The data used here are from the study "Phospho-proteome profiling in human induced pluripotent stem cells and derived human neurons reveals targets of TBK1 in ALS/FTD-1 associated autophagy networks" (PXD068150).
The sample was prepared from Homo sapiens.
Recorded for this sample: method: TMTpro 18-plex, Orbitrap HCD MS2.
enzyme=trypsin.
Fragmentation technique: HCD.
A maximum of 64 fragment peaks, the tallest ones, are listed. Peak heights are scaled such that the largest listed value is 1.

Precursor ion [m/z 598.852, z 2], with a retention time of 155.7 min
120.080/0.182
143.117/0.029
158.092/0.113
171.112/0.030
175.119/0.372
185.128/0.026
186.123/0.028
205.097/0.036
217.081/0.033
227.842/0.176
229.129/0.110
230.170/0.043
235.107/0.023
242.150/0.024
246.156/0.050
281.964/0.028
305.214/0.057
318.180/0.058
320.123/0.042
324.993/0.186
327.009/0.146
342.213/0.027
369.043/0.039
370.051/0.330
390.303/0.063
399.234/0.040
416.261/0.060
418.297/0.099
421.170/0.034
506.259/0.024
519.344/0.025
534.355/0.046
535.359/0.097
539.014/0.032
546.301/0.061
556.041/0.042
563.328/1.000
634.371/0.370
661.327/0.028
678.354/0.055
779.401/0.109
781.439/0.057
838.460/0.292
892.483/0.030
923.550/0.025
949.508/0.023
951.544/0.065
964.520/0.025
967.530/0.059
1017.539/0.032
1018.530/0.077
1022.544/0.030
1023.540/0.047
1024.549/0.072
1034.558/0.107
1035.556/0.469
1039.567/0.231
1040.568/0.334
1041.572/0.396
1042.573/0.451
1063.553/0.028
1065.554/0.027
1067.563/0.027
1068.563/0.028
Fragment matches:
- 175.119: y1 +R
- 246.156: y2 +A
- 416.261: y4 +GL
- 563.328: y5 +F
- 678.354: y6 +D
- 779.401: y7 +T
- 418.297: b1 +[TMTpro]-I
- 519.344: b2 +T
- 634.371: b3 +D
- 781.439: b4 +F
- 838.460: b5 +G
- 951.544: b6 +L
- 158.092: y1-NH3
- 229.129: y2-NH3
- 342.213: y3-NH3
- 399.234: y4-NH3
- 546.301: y5-NH3
- 661.327: y6-NH3
- 390.303: a1
- 923.550: a6
- 143.117: int. GL-CO
- 171.112: int. GL
- 185.128: int. LA
- 205.097: int. FG
- 217.081: int. TD
- 242.150: int. GLA
- 318.180: int. FGL
- 320.123: int. DFG
- 421.170: int. TDFG
- 120.080: imm(F)
- 305.214: cleaved tag
Best match: [TMTpro]-ITDFGLAR
Confidence: 0.99
Runners-up: n/a
PTMs: a TMTpro tag on the N-terminus
Elemental formula: C48[13C]7H90N12[15N]2O15
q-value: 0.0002
Residues the ladder does not order: none